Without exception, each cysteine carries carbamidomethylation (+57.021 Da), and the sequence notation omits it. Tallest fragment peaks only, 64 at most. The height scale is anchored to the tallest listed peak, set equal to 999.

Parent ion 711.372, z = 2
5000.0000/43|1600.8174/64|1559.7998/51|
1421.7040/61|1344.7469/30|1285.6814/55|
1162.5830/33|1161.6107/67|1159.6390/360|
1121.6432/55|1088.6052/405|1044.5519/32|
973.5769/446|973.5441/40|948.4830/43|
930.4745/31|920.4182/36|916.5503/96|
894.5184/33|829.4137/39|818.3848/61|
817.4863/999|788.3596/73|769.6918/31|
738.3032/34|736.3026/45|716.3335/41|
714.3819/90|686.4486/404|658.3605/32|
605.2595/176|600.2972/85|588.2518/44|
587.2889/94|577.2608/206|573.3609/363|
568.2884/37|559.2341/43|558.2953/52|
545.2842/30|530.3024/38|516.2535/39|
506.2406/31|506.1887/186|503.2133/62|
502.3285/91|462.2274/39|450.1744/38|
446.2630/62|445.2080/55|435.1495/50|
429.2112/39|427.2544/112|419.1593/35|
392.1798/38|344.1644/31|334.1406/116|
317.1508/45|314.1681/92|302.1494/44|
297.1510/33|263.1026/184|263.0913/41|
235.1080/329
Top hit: DFADGVMIAELIK [near certain, 99%]
Share of listed intensity explained: 67%; Cleavages seen: 8 of 12; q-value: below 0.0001; Observed mass: 1420.729 Da
Annotation: 817.4863 [y7], 973.5769 [y9], 1088.6052 [y10], 686.4486 [y6], 573.3609 [y5], 1159.6390 [y11], 235.1080 [a2], 577.2608 [a6], 506.1887 [b5], 263.1026 [b2], 605.2595 [b6], 334.1406 [b3], 427.2544 [internal IAEL], 916.5503 [y8], 502.3285 [y4], 736.3026 [b7], 920.4182 [b9]

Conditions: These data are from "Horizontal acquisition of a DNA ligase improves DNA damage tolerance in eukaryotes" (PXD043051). The material is from Adineta vaga. Recorded for this sample: material: whole animal soluble protein extract. Protein cleavage by trypsin. Instrument for these spectra: timsTOF Pro.